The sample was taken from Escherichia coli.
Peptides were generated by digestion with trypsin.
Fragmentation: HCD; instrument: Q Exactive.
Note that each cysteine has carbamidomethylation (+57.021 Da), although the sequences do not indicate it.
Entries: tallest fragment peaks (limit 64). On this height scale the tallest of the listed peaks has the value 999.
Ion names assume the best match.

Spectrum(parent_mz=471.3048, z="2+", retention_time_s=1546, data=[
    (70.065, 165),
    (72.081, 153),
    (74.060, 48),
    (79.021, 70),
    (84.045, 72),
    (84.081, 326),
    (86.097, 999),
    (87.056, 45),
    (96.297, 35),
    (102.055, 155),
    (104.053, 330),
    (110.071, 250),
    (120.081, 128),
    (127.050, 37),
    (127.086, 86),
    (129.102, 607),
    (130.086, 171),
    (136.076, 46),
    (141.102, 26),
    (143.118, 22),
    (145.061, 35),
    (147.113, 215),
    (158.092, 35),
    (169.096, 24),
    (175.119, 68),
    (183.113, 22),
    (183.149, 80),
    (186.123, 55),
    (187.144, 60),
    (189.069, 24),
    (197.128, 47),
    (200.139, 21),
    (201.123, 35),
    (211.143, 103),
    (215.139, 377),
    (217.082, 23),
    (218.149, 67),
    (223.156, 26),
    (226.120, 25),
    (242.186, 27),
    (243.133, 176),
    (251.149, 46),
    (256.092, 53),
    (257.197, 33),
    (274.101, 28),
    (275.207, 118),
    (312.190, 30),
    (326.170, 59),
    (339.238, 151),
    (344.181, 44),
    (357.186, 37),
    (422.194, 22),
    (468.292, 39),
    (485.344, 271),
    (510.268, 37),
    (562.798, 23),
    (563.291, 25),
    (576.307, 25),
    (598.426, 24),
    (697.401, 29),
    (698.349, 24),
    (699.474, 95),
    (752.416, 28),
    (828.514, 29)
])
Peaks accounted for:
  70.065 Imm-P
  74.060 Imm-T
  84.045 Imm-E-H2O
  84.081 Imm-K-NH3
  86.097 Imm-L/I
  102.055 Imm-E
  129.102 y1-H2O
  130.086 y1-NH3
  147.113 y1
  183.149 LP-CO internal
  211.143 LP internal
  215.139 a2
  242.186 LK internal
  243.133 b2
  257.197 y2-H2O
  275.207 y2
  312.190 TLP internal
  326.170 b3-H2O
  339.238 PLK internal
  344.181 b3
  485.344 y4
  598.426 y5
  699.474 y6
  828.514 y7
Call: LETLPLKK, probability 99%
Modified residues: none
Elemental formula: C44H80N10O12
Mass error: -0.7 ppm
Intensity explained: 66%
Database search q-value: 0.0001
Source protein: Periplasmic beta-glucosidase (bglX, P33363)
Protein positions: 402-409
Protein's organism: Escherichia coli
Measured neutral mass: 940.595 Da